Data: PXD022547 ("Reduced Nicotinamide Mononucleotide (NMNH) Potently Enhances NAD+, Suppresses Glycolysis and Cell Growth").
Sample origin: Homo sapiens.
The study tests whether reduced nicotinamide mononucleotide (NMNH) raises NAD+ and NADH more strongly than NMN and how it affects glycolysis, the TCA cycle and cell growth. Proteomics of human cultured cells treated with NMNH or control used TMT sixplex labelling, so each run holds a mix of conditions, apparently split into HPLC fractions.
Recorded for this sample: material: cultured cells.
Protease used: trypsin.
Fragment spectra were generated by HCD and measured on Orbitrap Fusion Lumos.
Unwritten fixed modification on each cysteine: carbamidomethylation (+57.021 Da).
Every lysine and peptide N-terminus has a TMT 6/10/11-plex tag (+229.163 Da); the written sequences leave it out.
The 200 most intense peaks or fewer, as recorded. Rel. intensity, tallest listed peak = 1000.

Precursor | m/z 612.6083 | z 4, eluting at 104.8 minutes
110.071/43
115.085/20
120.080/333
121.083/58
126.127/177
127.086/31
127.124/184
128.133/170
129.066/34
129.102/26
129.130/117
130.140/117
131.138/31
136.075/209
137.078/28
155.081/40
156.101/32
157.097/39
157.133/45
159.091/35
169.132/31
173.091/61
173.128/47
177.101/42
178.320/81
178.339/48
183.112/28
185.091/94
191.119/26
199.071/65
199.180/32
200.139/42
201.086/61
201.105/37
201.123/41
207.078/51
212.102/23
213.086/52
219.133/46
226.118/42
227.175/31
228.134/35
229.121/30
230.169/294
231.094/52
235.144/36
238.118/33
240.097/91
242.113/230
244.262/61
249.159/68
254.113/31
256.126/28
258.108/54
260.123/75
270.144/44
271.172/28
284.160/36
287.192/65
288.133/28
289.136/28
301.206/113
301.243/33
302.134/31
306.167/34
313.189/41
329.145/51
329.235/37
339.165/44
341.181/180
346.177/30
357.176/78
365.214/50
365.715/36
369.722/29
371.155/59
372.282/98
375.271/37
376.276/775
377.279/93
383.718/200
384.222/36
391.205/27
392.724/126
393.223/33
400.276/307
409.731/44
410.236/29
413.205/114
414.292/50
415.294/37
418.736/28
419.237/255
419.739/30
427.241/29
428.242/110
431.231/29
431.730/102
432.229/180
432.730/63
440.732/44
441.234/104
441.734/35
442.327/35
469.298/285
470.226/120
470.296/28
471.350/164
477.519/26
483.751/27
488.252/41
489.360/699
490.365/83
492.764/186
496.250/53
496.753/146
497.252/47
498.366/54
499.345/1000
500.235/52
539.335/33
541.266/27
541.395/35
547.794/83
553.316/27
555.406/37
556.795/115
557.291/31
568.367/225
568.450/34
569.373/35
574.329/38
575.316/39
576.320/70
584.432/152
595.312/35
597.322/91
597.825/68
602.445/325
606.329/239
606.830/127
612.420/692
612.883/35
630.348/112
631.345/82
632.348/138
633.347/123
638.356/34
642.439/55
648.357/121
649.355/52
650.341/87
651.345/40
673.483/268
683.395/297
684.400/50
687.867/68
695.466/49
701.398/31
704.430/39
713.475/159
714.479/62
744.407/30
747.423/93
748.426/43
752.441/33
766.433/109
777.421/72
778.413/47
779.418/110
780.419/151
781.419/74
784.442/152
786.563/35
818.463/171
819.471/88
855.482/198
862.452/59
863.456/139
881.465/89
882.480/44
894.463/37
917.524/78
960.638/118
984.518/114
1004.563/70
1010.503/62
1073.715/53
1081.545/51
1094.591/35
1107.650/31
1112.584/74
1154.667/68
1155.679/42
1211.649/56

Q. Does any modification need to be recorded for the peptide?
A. Modifications to report: none.

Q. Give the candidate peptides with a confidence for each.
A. APAVDTAEQVYISSLALLK, 99%

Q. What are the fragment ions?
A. y1 +K = 376.276; y2 +L = 489.360; y3 +L = 602.445; y4 +A = 673.483; y5 +L = 786.563; y7 +SS = 960.638; y8 +I = 1073.715; b1 +A = 301.206; b3 +PA = 469.298; b4 +V = 568.367; b5 +D = 683.395; b6 +T = 784.442; b7 +A = 855.482; b8 +E = 984.518; b9 +Q = 1112.584; b10 +V = 1211.649; y2-18 = 471.350; y3-18 = 584.432; b6-18 = 766.433; int TAE = 302.134; int AEQ = 329.145; int EQV-18 = 339.165; int EQV = 357.176; Imm-Y = 136.075; intact tag = 230.169; tag reporter = 126.127; tag reporter = 127.124; tag reporter = 128.133; tag reporter = 129.130; tag reporter = 130.140; tag reporter = 131.138; Imm-Y isotope = 137.078; y1 isotope = 377.279; y2 isotope = 490.365; b4 isotope = 569.373; b5 isotope = 684.400

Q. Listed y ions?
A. y1, y2, y3, y4, y5, y7 and y8.